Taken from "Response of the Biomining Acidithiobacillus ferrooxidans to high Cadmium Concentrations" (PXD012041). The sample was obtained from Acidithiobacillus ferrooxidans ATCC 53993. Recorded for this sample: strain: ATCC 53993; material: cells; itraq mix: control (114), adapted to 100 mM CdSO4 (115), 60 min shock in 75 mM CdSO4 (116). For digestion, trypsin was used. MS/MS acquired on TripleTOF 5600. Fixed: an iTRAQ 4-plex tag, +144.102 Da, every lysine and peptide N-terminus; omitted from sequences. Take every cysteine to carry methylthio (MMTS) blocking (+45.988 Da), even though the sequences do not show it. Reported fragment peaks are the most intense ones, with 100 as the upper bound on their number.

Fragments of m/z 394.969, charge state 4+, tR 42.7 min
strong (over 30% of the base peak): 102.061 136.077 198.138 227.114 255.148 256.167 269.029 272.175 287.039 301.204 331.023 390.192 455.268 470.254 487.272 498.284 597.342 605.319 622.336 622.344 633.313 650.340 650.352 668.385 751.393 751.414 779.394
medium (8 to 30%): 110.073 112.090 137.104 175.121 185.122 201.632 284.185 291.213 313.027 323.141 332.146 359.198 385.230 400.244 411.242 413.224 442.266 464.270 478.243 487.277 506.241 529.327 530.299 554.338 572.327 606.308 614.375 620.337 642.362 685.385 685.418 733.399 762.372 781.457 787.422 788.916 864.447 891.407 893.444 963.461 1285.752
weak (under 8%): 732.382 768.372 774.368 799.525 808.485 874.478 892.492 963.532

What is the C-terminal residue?
Arginine (R)

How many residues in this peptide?
12 residues.

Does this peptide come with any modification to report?
No, nothing to report.

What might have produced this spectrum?
REGYELAVSRPR
ID confidence: 99%

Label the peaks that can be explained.
136.077 -> imm Y | 175.121 -> y1 | 255.148 -> y2-NH3 | 272.175 -> y2 | 390.192 -> b5++ | 411.242 -> y3-NH3 | 413.224 -> b2-NH3 | 455.268 -> y8-H2O++ | 464.270 -> y8++ | 470.254 -> b3-NH3 | 487.277 -> b3 | 498.284 -> y4-NH3 | 597.342 -> y5-NH3 | 614.375 -> y5 | 622.344 -> a4 | 633.313 -> b4-NH3 | 650.340 -> b4 | 668.385 -> y6-NH3 | 685.418 -> y6 | 751.393 -> a5 | 779.394 -> b5 | 781.457 -> y7-NH3

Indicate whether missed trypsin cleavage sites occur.
1 (after R1).

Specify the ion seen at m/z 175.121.
The ion observed at m/z 175.121 is y1. It represents the last residue (R), charge 1+.

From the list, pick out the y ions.
y1, y2, y5, y6 and y8.

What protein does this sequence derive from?
Large ribosomal subunit assembly factor BipA (typA, A0A2W1KPC9), residues 376 to 387; number of other genes with the same peptide: 1.